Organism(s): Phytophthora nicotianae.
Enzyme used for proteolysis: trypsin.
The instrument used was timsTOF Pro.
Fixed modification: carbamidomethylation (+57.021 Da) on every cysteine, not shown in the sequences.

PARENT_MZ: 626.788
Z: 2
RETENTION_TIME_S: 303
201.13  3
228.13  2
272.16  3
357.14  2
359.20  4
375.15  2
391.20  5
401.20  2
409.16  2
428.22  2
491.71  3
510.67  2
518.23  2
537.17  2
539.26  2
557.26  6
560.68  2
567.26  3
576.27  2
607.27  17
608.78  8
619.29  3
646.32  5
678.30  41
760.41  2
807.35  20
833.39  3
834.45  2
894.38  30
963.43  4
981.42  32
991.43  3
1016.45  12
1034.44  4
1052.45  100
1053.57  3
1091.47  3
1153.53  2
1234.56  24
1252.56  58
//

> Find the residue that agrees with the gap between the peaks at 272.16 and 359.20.
The difference is 87.04, which corresponds to serine (S), residue mass 87.03.

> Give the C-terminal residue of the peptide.
Arginine (R).

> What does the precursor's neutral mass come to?
Subtract 1.00728 from the m/z and multiply the result by 2: 1251.561 Da.

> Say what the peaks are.
ion	m/z
y(3)	391.20
y(5)	607.27
y(6)	678.30
y(7)	807.35
y(8)	894.38
y(9)	981.42
y(10)	1052.45
y(11)^2	576.27
b(2)	201.13
b(3)	272.16
b(4)	359.20
b(7)	646.32
b(10)	991.43
y(10)-H2O	1034.44
y(11)-H2O^2	567.26
b(5)-H2O	428.22
b(6)-H2O	557.26
a(10)	963.43
int ASSE	375.15

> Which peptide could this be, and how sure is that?
1. TVASSEASEESR (confidence 0.99)